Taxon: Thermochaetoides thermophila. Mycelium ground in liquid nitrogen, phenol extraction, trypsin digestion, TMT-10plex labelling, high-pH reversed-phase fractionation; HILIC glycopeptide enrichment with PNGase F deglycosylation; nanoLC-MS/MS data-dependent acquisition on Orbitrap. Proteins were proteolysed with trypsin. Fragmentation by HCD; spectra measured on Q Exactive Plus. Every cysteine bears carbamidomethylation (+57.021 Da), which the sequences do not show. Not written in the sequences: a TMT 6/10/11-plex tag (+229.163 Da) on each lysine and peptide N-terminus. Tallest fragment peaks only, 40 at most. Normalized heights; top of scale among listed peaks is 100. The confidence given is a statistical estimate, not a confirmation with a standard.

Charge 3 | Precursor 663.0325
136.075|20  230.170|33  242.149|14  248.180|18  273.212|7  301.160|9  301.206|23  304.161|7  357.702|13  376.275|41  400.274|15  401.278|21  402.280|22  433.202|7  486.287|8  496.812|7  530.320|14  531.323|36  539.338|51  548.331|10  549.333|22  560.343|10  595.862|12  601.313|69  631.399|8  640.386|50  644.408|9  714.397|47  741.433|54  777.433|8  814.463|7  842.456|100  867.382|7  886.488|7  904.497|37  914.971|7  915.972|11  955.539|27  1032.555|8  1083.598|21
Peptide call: QQDLQLQYTTYK, very high
Protein: Prefoldin subunit 2 (CTHT_0053930, G0SBK7)
Protein positions: 11-22
Neutral mass: 1986.076 Da
Order not fixed by the main ion series: Q1-Q2
Annotated peaks:
136.08 → Imm-Y
230.17 → tag ion
242.15 → LQ internal
376.28 → y_1
486.29 → b_2
539.34 → y_2
601.31 → b_3
640.39 → y_3
714.40 → b_4
741.43 → y_4
814.46 → a_5
842.46 → b_5
886.49 → y_5-H2O
904.50 → y_5
955.54 → b_6
1032.56 → y_6
1083.60 → b_7